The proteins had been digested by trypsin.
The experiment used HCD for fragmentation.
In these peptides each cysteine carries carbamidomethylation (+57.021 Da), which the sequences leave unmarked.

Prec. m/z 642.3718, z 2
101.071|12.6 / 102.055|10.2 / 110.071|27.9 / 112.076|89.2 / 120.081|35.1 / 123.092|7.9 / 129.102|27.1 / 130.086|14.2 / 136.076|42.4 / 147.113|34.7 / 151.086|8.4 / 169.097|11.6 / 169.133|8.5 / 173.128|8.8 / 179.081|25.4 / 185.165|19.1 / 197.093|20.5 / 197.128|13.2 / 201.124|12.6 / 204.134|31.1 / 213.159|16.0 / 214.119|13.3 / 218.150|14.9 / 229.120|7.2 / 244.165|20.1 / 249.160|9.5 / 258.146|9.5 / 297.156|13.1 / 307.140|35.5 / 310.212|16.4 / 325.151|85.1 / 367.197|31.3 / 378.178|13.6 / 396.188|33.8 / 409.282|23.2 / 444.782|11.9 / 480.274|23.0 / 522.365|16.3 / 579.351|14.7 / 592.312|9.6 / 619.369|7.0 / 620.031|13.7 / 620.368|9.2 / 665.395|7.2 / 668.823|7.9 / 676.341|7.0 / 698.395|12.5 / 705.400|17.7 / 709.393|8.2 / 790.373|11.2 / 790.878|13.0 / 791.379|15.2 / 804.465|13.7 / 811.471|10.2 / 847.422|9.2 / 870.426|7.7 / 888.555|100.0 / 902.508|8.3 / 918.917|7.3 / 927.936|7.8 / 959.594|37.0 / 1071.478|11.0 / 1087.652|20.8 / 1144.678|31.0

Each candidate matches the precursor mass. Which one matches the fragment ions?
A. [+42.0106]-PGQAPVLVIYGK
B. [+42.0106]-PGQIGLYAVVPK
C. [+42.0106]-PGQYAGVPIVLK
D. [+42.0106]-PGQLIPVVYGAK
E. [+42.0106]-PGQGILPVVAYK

The answer is A. Count of matched b and y ions: 15 for A, 7 for B, 6 for C, 7 for D and 10 for E.

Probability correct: 0.99
Peaks accounted for: Imm-Q (101.071), a1 (112.076), y1-H2O (129.102), y1-NH3 (130.086), Imm-Y (136.076), y1 (147.113), a2 (169.097), internal PV-CO (169.133), b2-H2O (179.081), internal VL-CO (185.165), b2 (197.093), internal PV (197.128), y2 (204.134), internal VL (213.159), a3 (297.156), b3-H2O (307.140), internal PVL (310.212), b3 (325.151), y3 (367.197), b4-H2O (378.178), b4 (396.188), internal PVLV (409.282), y8 2+ (444.782), internal PVLVI (522.365), y5 (579.351), b6 (592.312), b7 (705.400), b8 (804.465), y8 (888.555), y9 (959.594), y10 (1087.652), y11 (1144.678)